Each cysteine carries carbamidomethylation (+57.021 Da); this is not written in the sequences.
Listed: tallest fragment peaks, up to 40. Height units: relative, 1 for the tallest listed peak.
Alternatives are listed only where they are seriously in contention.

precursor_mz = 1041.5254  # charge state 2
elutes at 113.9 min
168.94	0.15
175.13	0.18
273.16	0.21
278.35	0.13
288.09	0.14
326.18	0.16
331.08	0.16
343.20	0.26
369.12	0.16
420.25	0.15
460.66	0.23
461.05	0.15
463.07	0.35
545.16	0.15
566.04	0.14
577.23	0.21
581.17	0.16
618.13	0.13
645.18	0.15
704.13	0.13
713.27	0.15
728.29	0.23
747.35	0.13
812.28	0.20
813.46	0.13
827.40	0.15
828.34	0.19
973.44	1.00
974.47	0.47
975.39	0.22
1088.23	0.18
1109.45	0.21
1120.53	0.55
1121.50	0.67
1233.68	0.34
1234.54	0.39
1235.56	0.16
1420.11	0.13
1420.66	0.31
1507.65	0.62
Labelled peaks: y1 +R = 175.13, y3 +PA = 343.20, y7 = 747.35, y9 +PE = 973.44, y10 +F = 1120.53, y11 +L = 1233.68, b4 = 463.07, b9 = 1109.45, y3-NH3 = 326.18, b3-H2O = 331.08, b6-H2O = 645.18, a12 = 1420.66, y9 M+1 = 974.47
Sequences that fit:
  [+43.0058]-FSANLSWLFPELSGFPAR (prob. 0.70)
Observed mass: 2081.036 Da

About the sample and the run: The digesting enzyme was trypsin. The experiment used HCD for fragmentation. Fragment m/z values are accurate only to about 0.5.